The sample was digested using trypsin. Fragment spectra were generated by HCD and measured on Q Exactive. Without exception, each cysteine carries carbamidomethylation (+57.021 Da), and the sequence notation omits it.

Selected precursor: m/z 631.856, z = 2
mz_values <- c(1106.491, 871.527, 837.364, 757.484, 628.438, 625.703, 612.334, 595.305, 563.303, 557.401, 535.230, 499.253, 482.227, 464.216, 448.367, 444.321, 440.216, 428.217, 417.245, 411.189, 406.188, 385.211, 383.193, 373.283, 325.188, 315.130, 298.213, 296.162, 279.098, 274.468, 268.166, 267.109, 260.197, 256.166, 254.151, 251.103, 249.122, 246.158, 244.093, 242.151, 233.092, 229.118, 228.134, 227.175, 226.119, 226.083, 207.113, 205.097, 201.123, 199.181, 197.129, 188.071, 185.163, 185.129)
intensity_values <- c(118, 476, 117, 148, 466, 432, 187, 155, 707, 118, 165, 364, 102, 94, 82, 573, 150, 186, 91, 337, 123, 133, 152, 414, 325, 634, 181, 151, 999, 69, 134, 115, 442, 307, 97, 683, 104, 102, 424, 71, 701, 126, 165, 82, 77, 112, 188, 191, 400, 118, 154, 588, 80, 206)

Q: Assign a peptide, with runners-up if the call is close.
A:
1) YDINEAIALLK (confident, 99%)

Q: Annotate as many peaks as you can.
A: 260.197: y2 +LK; 373.283: y3 +L; 444.321: y4 +A; 557.401: y5 +I; 628.438: y6 +A; 757.484: y7 +E; 871.527: y8 +N; 279.098: b2 +YD; 251.103: a2; 256.166: internal AIA; 298.213: internal IAL; 315.130: internal NEA; 385.211: internal EAIA; 428.217: internal INEA

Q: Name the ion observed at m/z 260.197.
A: m/z 260.197 is y2: the last 2 residues (LK), charge 1+.

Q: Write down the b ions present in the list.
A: b2.

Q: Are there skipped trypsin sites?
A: Count: 0.

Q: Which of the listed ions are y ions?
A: y2, y3, y4, y5, y6, y7 and y8.